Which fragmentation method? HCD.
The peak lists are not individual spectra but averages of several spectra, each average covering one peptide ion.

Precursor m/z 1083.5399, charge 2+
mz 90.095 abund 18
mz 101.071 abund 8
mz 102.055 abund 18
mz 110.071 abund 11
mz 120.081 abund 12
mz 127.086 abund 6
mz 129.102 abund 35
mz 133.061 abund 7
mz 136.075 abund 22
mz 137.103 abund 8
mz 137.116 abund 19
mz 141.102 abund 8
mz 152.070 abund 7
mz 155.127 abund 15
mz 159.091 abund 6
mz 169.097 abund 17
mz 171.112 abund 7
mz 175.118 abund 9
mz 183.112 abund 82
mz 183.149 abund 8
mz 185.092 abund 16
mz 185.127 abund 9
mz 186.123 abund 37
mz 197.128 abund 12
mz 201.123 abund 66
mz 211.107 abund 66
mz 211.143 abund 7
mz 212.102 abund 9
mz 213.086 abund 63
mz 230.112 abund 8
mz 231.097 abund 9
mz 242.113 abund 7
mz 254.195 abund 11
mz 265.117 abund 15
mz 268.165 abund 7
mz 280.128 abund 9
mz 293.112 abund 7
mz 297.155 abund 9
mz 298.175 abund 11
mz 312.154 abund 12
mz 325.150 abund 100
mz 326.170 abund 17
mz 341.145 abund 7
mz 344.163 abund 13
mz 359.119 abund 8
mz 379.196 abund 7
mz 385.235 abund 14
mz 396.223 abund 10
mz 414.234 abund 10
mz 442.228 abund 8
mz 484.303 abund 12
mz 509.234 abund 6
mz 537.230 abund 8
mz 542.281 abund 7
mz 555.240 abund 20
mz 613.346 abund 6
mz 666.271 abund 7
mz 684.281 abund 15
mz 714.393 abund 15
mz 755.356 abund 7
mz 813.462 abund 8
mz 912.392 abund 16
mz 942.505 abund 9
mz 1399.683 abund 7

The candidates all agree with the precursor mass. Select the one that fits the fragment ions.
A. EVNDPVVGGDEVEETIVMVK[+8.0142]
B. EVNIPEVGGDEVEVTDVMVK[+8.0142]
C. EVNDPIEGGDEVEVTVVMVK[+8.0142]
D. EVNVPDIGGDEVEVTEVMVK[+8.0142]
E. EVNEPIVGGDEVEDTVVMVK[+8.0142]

Final answer: D, EVNVPDIGGDEVEVTEVMVK[+8.0142]. The b and y ions that match come to 5 for A, 4 for B, 5 for C, 10 for D and 4 for E.

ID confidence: 99%
Fragment assignments:
a1	102.055
y1-H2O	137.116
y1	155.127
a2	201.123
b2-H2O	211.107
y2	254.195
internal VPD	312.154
b3-H2O	325.150
internal PDI	326.170
internal GGDE	359.119
y3	385.235
a4	414.234
b4	442.228
y4	484.303
internal PDIGGD	555.240
y5	613.346
y6	714.393
y7	813.462
y8	942.505
y13	1399.683